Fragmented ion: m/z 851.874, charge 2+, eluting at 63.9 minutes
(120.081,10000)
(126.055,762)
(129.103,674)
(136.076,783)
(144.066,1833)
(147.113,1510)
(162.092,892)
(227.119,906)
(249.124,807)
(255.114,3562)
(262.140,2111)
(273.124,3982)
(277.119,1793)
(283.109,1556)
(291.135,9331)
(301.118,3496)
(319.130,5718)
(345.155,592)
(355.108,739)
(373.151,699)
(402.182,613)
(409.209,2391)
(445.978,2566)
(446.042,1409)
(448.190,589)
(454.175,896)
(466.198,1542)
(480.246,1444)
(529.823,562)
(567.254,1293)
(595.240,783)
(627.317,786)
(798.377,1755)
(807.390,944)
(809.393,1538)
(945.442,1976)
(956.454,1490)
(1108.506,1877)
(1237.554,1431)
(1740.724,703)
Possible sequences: {"(+42.01)-EFFEYFGNFAFDK": "85%"}
Cleavages seen: 10 of 12 | From protein: Poly(A) RNA polymerase, mitochondrial (MTPAP, Q9NVV4) | Position in protein: 443-455 | Species: Homo sapiens | Precursor neutral mass: 1701.733 Da | Residues whose order the peaks leave open: E1-F2, G7-N8
Assigned peaks: 120.08 [immonium F], 129.10 [y1-H2O], 136.08 [immonium Y], 144.07 [a1], 147.11 [y1], 249.12 [internal-FE-CO], 262.14 [y2], 277.12 [internal-FE], 291.14 [a2], 301.12 [b2-H2O], 319.13 [b2], 409.21 [y3], 448.19 [b3-H2O], 466.20 [b3], 480.25 [y4], 595.24 [b4], 627.32 [y5], 798.38 [y7], 945.44 [y8], 1108.51 [y9], 1237.55 [y10]

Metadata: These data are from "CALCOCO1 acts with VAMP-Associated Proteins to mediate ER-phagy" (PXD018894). Source species: Homo sapiens. Recorded for this sample: strain: Flp-In T-REx HEK293; material: cell lysate; genotype: stable expression of EGFP-CALCOCO1; treatment: bait: EGFP-CALCOCO1; extract: GFP immunoprecipitate. Peptides were produced with trypsin as the protease. Acquisition details: instrument Q Exactive, fragmentation HCD.